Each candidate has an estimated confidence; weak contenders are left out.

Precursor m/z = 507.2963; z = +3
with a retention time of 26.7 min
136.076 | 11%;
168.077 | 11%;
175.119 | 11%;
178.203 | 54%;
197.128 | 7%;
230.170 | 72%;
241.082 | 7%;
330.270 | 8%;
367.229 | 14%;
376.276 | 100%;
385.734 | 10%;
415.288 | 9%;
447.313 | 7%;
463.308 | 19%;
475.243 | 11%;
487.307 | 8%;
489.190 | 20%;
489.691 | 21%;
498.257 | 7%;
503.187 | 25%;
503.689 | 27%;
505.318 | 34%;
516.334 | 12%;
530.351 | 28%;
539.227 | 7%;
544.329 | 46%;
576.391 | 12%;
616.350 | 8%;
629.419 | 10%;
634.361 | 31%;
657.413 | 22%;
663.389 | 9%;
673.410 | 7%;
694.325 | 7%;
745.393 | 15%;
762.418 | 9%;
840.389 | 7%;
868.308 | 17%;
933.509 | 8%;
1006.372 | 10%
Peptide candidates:
#1 K(+229.16)GELTQEEK(+229.16) - more likely than not
#2 (+229.16)-KGELTQEEK(+229.16) - less likely
Taxon: Mus musculus
Precursor neutral mass: 1518.867 Da
Peak annotations (best match):
136.076 | 11% = ?;
168.077 | 11% = ?;
175.119 | 11% = ?;
178.203 | 54% = ?;
197.128 | 7% = ?;
230.170 | 72% = intact tag;
241.082 | 7% = ?;
330.270 | 8% = a1;
367.229 | 14% = ?;
376.276 | 100% = y1;
385.734 | 10% = ?;
415.288 | 9% = b2;
447.313 | 7% = ?;
463.308 | 19% = ?;
475.243 | 11% = ?;
487.307 | 8% = y2-H2O;
489.190 | 20% = ?;
489.691 | 21% = ?;
498.257 | 7% = ?;
503.187 | 25% = ?;
503.689 | 27% = ?;
505.318 | 34% = y2;
516.334 | 12% = a3;
530.351 | 28% = ?;
539.227 | 7% = ?;
544.329 | 46% = b3;
576.391 | 12% = ?;
616.350 | 8% = y3-H2O;
629.419 | 10% = a4;
634.361 | 31% = y3;
657.413 | 22% = b4;
663.389 | 9% = ?;
673.410 | 7% = ?;
694.325 | 7% = ?;
745.393 | 15% = y4-NH3;
762.418 | 9% = y4;
840.389 | 7% = ?;
868.308 | 17% = ?;
933.509 | 8% = ?;
1006.372 | 10% = ?

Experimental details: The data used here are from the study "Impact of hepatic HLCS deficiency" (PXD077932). Origin (species): Mus musculus. Protease for the digest: trypsin. Fragment spectra were generated by HCD and measured on Orbitrap Fusion Lumos.